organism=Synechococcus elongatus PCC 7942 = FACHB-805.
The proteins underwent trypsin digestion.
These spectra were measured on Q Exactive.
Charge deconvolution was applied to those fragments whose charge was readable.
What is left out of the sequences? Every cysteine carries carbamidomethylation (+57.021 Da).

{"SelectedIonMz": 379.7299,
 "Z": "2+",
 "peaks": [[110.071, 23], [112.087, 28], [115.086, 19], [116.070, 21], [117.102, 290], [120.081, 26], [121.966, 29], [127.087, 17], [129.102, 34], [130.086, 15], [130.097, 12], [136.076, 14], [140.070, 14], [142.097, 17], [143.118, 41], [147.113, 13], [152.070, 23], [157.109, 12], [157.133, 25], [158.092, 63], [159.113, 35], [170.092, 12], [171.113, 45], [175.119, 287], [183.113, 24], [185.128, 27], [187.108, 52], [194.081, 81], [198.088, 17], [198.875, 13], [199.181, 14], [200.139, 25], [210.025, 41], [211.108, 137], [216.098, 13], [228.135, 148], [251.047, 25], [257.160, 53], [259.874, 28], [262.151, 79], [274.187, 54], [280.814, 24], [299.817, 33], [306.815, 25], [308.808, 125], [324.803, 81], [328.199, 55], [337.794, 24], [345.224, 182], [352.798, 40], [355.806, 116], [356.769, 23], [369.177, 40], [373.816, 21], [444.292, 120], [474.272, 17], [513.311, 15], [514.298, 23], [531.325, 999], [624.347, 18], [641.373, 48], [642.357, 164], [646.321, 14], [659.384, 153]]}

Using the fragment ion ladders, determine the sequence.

From precursor m/z 379.7299 and charge 2+, the neutral mass comes to 757.445 Da.

y fragments, read from the C-terminus, starting with one water and one proton (19.018):
y1 175.119: +156.101 = R
y2 274.187: +99.068 = V
y3 345.224: +71.037 = A
y4 444.292: +99.068 = V
y5 531.325: +87.033 = S
y6 659.384: +128.059 = Q
The whole peptide (MH+) lies 99.07 above the last y ion, matching V

The spectrum is assigned to VQSVAVR, calculated mass 757.445 Da.

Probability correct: 99%
Interpreted peaks: 531.325 -> y5; 175.119 -> y1; 345.224 -> y3; 642.357 -> y6-NH3; 659.384 -> y6; 228.135 -> b2; 211.108 -> b2-NH3; 444.292 -> y4; 158.092 -> y1-NH3; 328.199 -> y3-NH3; 274.187 -> y2; 257.160 -> y2-NH3; 187.108 -> internal SV; 641.373 -> y6-H2O; 171.113 -> internal VA; 143.118 -> internal VA-CO; 159.113 -> internal SV-CO; 112.087 -> immonium R-NH3; 200.139 -> a2; 514.298 -> y5-NH3; 198.088 -> internal QS-H2O; 513.311 -> y5-H2O; 216.098 -> internal QS; 157.109 -> y1-H2O